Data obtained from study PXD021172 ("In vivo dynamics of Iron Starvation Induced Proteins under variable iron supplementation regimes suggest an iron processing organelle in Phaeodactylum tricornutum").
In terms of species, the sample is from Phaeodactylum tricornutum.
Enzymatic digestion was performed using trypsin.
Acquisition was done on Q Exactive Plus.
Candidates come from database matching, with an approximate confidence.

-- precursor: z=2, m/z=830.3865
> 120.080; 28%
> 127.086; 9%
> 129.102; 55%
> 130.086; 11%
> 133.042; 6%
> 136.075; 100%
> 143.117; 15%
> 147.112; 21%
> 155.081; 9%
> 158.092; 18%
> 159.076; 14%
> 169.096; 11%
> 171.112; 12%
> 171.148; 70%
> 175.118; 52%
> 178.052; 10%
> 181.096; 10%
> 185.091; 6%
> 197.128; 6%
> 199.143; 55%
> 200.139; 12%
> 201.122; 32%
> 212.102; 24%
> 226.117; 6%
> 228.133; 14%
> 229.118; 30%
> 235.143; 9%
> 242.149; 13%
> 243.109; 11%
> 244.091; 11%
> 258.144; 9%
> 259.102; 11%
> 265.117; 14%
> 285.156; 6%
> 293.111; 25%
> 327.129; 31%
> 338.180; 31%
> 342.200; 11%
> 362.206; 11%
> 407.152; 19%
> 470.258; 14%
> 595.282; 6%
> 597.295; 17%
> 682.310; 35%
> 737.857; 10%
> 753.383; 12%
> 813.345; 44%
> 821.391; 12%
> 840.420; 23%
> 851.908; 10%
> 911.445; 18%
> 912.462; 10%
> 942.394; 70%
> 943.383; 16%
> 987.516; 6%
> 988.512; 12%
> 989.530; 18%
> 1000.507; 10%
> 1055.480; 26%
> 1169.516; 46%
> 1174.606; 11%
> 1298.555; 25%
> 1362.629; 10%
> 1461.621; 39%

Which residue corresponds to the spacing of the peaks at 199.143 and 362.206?
The step is 163.063; tyrosine (Y) has residue mass 163.063 and matches it.

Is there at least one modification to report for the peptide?
The answer is no.

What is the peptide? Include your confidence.
VVYENLEMSQEYR 99%

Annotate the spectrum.
175.118 -> y1, 338.180 -> y2, 595.282 -> y4, 682.310 -> y5, 813.345 -> y6, 942.394 -> y7, 1055.480 -> y8, 1169.516 -> y9, 1298.555 -> y10, 1461.621 -> y11, 199.143 -> b2, 362.206 -> b3, 158.092 -> y1-NH3, 171.148 -> a2, 200.139 -> int(NL-CO), 228.133 -> int(NL), 244.091 -> int(EN), 265.117 -> int(YE-CO), 293.111 -> int(YE), 407.152 -> int(YEN), 136.075 -> Y immonium

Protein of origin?
NADH dehydrogenase subunit 9-ribosomal protein S14 fusion protein (nad9-rps14, A0A6G7IVZ7), residues 159 to 171.

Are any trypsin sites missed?
Count: 0.

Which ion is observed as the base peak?
The ion Y immonium accounts for m/z 136.075: the immonium ion of tyrosine.